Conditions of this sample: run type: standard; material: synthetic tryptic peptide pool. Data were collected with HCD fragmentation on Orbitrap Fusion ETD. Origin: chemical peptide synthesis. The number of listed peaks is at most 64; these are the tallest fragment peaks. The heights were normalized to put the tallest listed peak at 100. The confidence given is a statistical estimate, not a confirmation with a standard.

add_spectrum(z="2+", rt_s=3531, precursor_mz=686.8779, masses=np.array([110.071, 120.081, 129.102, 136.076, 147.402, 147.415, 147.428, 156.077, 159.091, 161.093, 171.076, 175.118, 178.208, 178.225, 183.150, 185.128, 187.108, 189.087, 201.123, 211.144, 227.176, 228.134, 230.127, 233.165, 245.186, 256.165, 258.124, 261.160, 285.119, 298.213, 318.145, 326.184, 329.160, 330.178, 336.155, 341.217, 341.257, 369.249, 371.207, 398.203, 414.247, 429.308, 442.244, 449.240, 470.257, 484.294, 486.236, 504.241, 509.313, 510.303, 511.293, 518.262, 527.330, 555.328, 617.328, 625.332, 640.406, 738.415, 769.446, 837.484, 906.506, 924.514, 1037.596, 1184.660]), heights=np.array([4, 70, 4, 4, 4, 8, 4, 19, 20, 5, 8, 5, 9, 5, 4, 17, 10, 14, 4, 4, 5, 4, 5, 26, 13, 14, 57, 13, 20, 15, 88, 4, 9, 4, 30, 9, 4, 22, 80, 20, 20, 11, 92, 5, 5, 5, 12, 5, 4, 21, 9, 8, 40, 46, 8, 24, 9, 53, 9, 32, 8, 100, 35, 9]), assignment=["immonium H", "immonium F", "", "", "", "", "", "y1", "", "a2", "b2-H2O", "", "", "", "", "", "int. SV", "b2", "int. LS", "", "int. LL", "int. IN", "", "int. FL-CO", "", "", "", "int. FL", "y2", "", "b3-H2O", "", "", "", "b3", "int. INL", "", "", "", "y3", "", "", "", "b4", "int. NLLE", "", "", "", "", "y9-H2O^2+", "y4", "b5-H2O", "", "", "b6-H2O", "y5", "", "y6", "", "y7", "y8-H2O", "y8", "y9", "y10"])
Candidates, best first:
1. STFLSVINLLEH	high
Mods: none; Monoisotopic mass: 1371.7398 Da; Mass error: +1.0 ppm; Matched intensity: 54%; Bonds covered: 10 of 11; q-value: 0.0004